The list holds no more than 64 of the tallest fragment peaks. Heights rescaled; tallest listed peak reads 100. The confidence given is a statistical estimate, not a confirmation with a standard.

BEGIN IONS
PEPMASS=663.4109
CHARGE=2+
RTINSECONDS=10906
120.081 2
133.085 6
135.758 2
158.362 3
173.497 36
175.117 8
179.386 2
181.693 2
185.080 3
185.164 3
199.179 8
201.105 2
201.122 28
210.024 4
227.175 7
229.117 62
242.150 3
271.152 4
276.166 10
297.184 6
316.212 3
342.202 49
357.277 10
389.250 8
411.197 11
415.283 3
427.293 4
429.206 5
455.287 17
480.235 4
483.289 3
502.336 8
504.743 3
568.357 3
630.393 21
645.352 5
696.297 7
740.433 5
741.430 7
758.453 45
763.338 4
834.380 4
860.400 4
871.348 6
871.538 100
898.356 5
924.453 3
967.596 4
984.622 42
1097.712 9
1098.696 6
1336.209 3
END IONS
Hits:
1. DLLILQQLLTR (very high)
Mods: none
Formula: C60H108N16O17
Matched intensity: 73%
Source protein: Nuclear pore complex protein Nup160 (Nup160, Q9Z0W3)
Position in protein: 699-709
Taxon: Mus musculus
Neutral mass: 1324.807 Da
Order not shown by the fragments: D1-L2
Fragment ions:
871.538 → y7
229.117 → b2
342.202 → b3
758.453 → y6
984.622 → y8
201.122 → a2
630.393 → y5
455.287 → b4
276.166 → y2
1097.712 → y9
199.179 → LL-CO internal
389.250 → y3
175.117 → y1
502.336 → y4
227.175 → LL internal
741.430 → y6-NH3
740.433 → y6-H2O
427.293 → a4
967.596 → y8-NH3
483.289 → ILQQ internal
242.150 → LQ internal

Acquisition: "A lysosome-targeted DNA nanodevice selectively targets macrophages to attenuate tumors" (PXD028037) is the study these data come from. The sample under study is from Mus musculus. Digested with trypsin. Tandem mass spectra were obtained on Orbitrap Fusion Lumos by means of HCD fragmentation.